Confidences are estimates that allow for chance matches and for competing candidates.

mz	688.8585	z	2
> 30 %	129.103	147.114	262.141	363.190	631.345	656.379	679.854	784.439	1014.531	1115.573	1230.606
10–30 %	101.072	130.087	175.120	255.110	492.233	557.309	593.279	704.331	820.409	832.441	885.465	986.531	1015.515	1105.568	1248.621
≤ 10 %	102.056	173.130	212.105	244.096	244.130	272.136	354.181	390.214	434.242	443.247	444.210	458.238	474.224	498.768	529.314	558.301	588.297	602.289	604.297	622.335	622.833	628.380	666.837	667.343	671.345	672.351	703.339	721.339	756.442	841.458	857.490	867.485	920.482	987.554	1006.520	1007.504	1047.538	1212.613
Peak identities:
101.072 Q immonium
102.056 E immonium
129.103 y1-H2O
130.087 y1-NH3
147.114 y1
244.130 y2-H2O
255.110 b2-NH3
262.141 y2
272.136 b2
354.181 b3-NH3
363.190 y3
434.242 b8-H2O(2+)
443.247 b8(2+)
458.238 b4
474.224 y4-H2O
492.233 y4
498.768 b9-H2O(2+)
529.314 a5
557.309 b5
593.279 y5
622.335 y11-H2O(2+)
622.833 y11-NH3(2+)
628.380 a6
631.345 y11(2+)
656.379 b6
679.854 parent-H2O(2+)
703.339 y6-H2O
721.339 y6
756.442 a7
784.439 b7
820.409 y7
867.485 b8-H2O
986.531 a9
1006.520 y9
1014.531 b9
1105.568 y10
1115.573 b10
1230.606 b11
Peptide call: DRVSVVQTETDK
How sure: 99%
Mods: none; Monoisotopic mass: 1375.6943 Da; Precursor mass error: +5.9 ppm; Explained intensity: 80%; Protein: RNA-binding protein KhpA (khpA, A0A8S0WQL9); Protein positions: 17-28; Neutral mass: 1375.702 Da

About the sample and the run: Organism(s): Acididesulfobacillus acetoxydans. enzyme=trypsin. Mass spectrometer Orbitrap Exploris 480, fragmentation HCD.